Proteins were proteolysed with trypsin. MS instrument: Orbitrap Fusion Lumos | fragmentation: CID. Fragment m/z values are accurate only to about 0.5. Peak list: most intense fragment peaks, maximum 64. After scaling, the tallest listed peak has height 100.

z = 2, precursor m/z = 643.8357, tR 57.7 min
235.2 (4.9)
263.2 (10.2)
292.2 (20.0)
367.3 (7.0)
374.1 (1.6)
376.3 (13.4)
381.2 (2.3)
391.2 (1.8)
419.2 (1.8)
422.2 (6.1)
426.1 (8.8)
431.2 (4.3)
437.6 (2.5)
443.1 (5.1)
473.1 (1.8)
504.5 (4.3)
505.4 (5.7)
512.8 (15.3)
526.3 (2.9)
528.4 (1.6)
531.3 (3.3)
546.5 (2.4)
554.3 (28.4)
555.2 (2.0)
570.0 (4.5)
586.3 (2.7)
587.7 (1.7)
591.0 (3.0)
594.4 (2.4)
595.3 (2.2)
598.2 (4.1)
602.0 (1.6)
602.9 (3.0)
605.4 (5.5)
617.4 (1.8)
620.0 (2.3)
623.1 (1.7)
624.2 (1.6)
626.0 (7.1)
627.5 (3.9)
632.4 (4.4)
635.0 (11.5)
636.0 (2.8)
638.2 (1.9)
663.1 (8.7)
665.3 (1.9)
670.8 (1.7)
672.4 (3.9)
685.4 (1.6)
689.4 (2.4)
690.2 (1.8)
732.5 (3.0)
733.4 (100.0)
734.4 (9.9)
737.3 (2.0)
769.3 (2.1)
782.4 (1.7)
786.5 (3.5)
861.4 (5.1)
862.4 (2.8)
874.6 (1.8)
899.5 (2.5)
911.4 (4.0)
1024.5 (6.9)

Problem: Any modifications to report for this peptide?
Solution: Yes. Modification entry: a TMT 6/10/11-plex tag on K8.

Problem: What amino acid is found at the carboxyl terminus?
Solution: K (lysine).

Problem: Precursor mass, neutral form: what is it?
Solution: M = (m/z − 1.00728) × 2 = 1285.657 Da.

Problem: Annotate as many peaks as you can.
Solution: [(733.4, "y4"), (554.3, "b4"), (512.8, "y6^2"), (376.3, "y1"), (635.0, "prec-H2O^2"), (263.2, "b2"), (734.4, "y4 M+1"), (426.1, "b3"), (367.3, "y4^2"), (1024.5, "y6"), (505.4, "y2"), (861.4, "y5"), (235.2, "a2"), (431.2, "y5^2"), (911.4, "b7"), (526.3, "a4"), (862.4, "y5 M+1"), (555.2, "b4 M+1")]

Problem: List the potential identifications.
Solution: YVYQPMEK(tmt)
Probability: 99%

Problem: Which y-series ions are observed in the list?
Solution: y1, y2, y4, y5 and y6.

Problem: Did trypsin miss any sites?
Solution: None.